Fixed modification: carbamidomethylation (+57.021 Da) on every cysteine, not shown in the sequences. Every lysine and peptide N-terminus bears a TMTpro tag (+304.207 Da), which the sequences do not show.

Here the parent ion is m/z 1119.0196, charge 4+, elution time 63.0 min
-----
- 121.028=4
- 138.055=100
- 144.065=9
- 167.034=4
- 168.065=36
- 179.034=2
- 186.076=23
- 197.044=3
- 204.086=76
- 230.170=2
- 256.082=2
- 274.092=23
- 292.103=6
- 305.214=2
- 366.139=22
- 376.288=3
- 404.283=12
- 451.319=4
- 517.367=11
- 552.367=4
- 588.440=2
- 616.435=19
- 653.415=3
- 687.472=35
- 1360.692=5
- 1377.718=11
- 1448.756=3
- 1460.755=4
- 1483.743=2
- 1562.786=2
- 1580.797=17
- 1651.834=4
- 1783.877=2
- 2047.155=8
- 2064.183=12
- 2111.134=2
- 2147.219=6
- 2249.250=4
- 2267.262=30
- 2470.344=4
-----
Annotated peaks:
451.32 y1 +K
552.37 y2 +T
653.42 y3 +T
1377.72 y10
1448.76 y11 +A
404.28 b1 +V
517.37 b2 +L
616.44 b3 +V
687.47 b4 +A
1360.69 y10-NH3
376.29 a1
588.44 a3
138.06 HexNAc fragment
144.07 HexNAc fragment
168.07 HexNAc-2H2O
186.08 HexNAc-H2O
204.09 HexNAc
274.09 NeuAc-H2O
292.10 NeuAc
366.14 HexHexNAc
2064.18 Y0
2267.26 Y1
2470.34 Y2
305.21 intact tag
Sequence: VLVAPPSEEANTTK carrying about 2409 Da of N-glycan of unsettled composition
Match probability: 90%
Lower-ranked matches: n/a

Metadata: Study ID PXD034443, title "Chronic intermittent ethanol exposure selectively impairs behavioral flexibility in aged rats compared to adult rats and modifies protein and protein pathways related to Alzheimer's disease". Sample origin: Rattus norvegicus. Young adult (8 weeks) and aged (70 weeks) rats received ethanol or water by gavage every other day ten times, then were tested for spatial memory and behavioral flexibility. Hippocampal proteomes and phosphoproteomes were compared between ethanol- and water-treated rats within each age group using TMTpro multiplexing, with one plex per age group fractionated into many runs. Conditions of this sample: material: hippocampus; time: young adult (8 weeks old at start); tmt mix: ethanol gavage and water gavage rats; fraction: 24. The proteins underwent trypsin digestion. MS/MS acquired on Q Exactive HF.